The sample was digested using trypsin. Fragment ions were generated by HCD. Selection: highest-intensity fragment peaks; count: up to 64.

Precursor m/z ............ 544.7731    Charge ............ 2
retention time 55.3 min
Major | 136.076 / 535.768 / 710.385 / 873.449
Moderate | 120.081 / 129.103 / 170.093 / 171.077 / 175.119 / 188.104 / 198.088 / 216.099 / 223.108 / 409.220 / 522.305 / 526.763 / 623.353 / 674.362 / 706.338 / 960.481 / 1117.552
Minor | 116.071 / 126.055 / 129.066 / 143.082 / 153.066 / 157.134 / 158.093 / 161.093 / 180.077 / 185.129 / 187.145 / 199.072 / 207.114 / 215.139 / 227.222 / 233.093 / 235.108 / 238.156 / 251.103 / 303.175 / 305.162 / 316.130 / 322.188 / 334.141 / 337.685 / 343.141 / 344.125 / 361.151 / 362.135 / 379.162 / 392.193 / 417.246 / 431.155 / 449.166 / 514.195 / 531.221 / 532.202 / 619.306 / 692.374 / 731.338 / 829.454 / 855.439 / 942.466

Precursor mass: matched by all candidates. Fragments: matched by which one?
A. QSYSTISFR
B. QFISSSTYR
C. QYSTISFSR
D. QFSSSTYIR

Choice A (QSYSTISFR). Matching b and y ions: 10 for A, 2 for B, 5 for C and 2 for D.

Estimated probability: 99%
Annotated peaks: 120.081 is immonium F, 136.076 is immonium Y, 158.093 is y1-NH3, 175.119 is y1, 187.145 is internal TI-CO, 188.104 is a2, 198.088 is b2-H2O, 199.072 is b2-NH3, 207.114 is internal SF-CO, 215.139 is internal TI, 216.099 is b2, 223.108 is internal SY-CO, 233.093 is internal SY-H2O, 235.108 is internal SF, 251.103 is internal SY, 303.175 is y5-H2O^2+, 305.162 is y2-NH3, 322.188 is y2, 361.151 is b3-H2O, 362.135 is b3-NH3, 379.162 is b3, 392.193 is y3-NH3, 409.220 is y3, 449.166 is b4-NH3, 522.305 is y4, 535.768 is p-H2O^2+, 623.353 is y5, 692.374 is y6-H2O, 710.385 is y6, 855.439 is y7-H2O, 873.449 is y7, 942.466 is y8-H2O, 960.481 is y8